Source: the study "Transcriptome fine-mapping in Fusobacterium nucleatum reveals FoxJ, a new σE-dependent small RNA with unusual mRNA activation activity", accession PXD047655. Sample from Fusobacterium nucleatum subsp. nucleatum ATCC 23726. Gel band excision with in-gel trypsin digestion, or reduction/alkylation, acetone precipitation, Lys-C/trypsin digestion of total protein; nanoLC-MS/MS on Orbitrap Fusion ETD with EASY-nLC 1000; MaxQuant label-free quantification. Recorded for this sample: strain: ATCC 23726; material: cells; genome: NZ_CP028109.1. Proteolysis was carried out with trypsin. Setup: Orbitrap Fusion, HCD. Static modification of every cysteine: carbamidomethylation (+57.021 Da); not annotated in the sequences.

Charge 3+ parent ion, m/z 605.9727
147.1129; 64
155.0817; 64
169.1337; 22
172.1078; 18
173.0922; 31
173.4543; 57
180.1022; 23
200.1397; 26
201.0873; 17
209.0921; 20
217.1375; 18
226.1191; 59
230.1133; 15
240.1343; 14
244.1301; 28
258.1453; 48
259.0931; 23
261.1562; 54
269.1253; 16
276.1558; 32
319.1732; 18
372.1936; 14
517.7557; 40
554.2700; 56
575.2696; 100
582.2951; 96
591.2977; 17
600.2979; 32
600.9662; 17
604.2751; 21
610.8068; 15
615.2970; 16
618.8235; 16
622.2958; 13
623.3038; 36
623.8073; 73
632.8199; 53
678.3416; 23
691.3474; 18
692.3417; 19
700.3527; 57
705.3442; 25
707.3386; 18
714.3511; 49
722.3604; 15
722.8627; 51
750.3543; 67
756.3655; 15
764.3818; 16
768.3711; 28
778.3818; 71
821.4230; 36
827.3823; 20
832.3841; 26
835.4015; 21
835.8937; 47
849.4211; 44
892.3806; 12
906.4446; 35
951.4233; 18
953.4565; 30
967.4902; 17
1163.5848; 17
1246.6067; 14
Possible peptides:
1) TNRYSQVGK(me)DTYQNK: 80%
2) TNRYSQVGKD(me)TYQNK: 10%
The doubt is over which residue is modified.
Species: Fusobacterium nucleatum
Annotated peaks (top candidate):
y1	147.1129
internal GK(me)	200.1397
y2-NH3	244.1301
internal K(me)D	258.1453
y2	261.1562
b10^2+	582.2951
p-NH3^3+	600.2979
b5	622.2958
b11^2+	632.8199
b12-H2O^2+	705.3442
b12^2+	714.3511
a6	722.3604
y12^2+	722.8627
b6	750.3543
b13^2+	778.3818
a7	821.4230
b14^2+	835.4015
b7	849.4211
b8	906.4446
y8	967.4902
b10	1163.5848